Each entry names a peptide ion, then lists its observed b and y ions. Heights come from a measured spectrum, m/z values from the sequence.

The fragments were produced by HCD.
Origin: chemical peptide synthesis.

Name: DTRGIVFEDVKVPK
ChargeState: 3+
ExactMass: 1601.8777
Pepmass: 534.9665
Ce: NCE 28
m_z: [147.11, 244.17, 272.15, 285.70, 321.68, 343.22, 395.22, 407.74, 459.74, 471.33, 481.27, 517.25, 530.81, 543.29, 566.79, 570.40, 630.83, 642.36, 680.37, 685.42, 728.89, 789.43, 814.47, 918.47, 961.54, 1033.49, 1132.56]
y: [256, 354, 24, 232, 61, 110, 85, 98, 85, 134, 305, 49, 61, 366, 37, 85, 24, 1000, 268, 232, 98, 207, 244, 73, 98, 159, 73]
ann: ["y1", "y2", "b5²⁺", "y5²⁺", "b6²⁺", "y6²⁺", "b7²⁺", "y7²⁺", "b8²⁺", "y4", "y8²⁺", "b9²⁺", "y9²⁺", "b5", "b10²⁺", "y5", "b11²⁺", "b6", "b12²⁺", "y6", "b13²⁺", "b7", "y7", "b8", "y8", "b9", "b10"]

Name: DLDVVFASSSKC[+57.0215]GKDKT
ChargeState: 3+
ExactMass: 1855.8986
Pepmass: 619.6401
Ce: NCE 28
m_z: [120.07, 229.12, 248.16, 344.15, 363.19, 443.21, 505.75, 542.28, 548.30, 549.27, 584.78, 658.32, 689.35, 707.85, 757.39, 814.90, 923.46, 1010.49, 1097.53, 1168.56, 1315.63]
y: [20, 320, 50, 520, 30, 150, 20, 40, 10, 80, 150, 580, 10, 740, 320, 1000, 20, 30, 60, 50, 30]
ann: ["y1", "b2", "y2", "b3", "y3", "b4", "y9²⁺", "b5", "y5", "y10²⁺", "y11²⁺", "y12²⁺", "b6", "y13²⁺", "y14²⁺", "y15²⁺", "y8", "y9", "y10", "y11", "y12"]

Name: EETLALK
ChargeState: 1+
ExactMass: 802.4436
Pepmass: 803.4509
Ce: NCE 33
m_z: [147.11, 259.09, 260.20, 331.23, 360.14, 444.32, 473.22, 544.26, 545.37, 657.35, 674.41]
y: [452, 548, 893, 1000, 988, 452, 560, 833, 476, 83, 107]
ann: ["y1", "b2", "y2", "y3", "b3", "y4", "b4", "b5", "y5", "b6", "y6"]

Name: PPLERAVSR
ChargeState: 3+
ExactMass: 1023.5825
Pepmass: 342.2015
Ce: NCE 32
m_z: [175.12, 195.11, 262.15, 294.68, 359.20, 361.22, 415.75, 432.26, 464.27]
y: [410, 10, 40, 110, 90, 40, 300, 100, 1000]
ann: ["y1", "b2", "y2", "y5²⁺", "y6²⁺", "y3", "y7²⁺", "y4", "y8²⁺"]

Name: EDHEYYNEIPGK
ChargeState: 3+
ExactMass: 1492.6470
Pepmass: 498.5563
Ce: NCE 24
m_z: [147.11, 151.10, 204.13, 207.64, 301.19, 329.18, 410.71, 414.27, 419.16, 476.18, 511.18, 540.70, 543.31, 657.36, 674.24, 837.30, 951.35, 1080.39]
y: [40, 20, 80, 10, 1000, 30, 20, 190, 20, 50, 40, 100, 150, 160, 180, 100, 60, 150]
ann: ["y1", "y3²⁺", "y2", "y4²⁺", "y3", "y6²⁺", "y7²⁺", "y4", "b6²⁺", "b7²⁺", "b4", "b8²⁺", "y5", "y6", "b5", "b6", "b7", "b8"]